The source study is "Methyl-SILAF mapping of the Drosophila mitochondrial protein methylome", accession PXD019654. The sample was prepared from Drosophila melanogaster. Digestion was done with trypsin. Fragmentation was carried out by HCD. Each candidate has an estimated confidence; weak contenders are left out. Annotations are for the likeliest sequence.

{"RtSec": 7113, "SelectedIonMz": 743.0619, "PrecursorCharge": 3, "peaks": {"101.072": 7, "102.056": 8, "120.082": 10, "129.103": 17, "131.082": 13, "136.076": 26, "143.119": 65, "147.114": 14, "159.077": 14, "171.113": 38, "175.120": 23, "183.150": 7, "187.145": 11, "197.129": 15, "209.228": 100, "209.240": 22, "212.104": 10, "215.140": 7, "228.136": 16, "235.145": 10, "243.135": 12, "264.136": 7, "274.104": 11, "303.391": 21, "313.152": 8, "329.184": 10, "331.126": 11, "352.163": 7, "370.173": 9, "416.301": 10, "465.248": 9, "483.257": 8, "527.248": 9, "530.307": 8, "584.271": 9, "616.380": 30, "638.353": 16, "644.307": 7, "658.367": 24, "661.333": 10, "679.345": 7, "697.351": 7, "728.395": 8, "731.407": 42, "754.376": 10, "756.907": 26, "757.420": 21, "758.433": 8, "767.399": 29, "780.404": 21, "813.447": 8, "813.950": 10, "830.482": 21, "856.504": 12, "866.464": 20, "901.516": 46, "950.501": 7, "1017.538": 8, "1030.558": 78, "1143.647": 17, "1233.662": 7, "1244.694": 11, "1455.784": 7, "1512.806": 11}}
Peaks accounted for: [(175.120, "y1 +R"), (416.301, "y3 +IK"), (616.380, "y5 +AE"), (731.407, "y6 +D"), (830.482, "y7 +V"), (901.516, "y8 +A"), (1030.558, "y9 +E"), (1143.647, "y10 +I"), (1244.694, "y11 +T"), (1455.784, "y13 +PN"), (728.395, "y13++"), (1512.806, "y14 +G"), (756.907, "y14++"), (813.447, "y15++ +L"), (171.113, "b2 +GL"), (228.136, "b3 +G"), (329.184, "b4 +T"), (584.271, "b7-H2O"), (697.351, "b8-H2O"), (754.376, "b9-H2O"), (143.119, "a2"), (131.082, "int(GT-CO)"), (159.077, "int(GT)"), (187.145, "int(TL-CO)"), (197.129, "int(TL-H2O)"), (212.104, "int(PN)"), (215.140, "int(TL)"), (243.135, "int(IE)"), (274.104, "int(TGD)"), (313.152, "int(PNT)"), (331.126, "int(GTGD)"), (370.173, "int(GPNT)"), (102.056, "imm. E"), (813.950, "y15++ isotope")]
Proposed peptide: GLGTGDTLGPNTIEAVDAEIKR (confidence 99%)
PTMs: none | Monoisotopic mass: 2226.1492 Da | Mass error: +6.6 ppm | Bond coverage: 15 of 21 | From protein: ATP-dependent zinc metalloprotease YME1L (YME1L, F3YDF1) | Protein's organism: Drosophila melanogaster | Observed mass: 2226.164 Da | Residues the ladder does not order: G1-L2, G5-T7, P10-N11, A18-E19, I20-K21
Probable co-eluting peptide: VYGLNNIQADEM[+15.9949]VEFSSGLK (3+), giving y1 147.114, y6 638.353, b6 661.333, y7 767.399, y8 866.464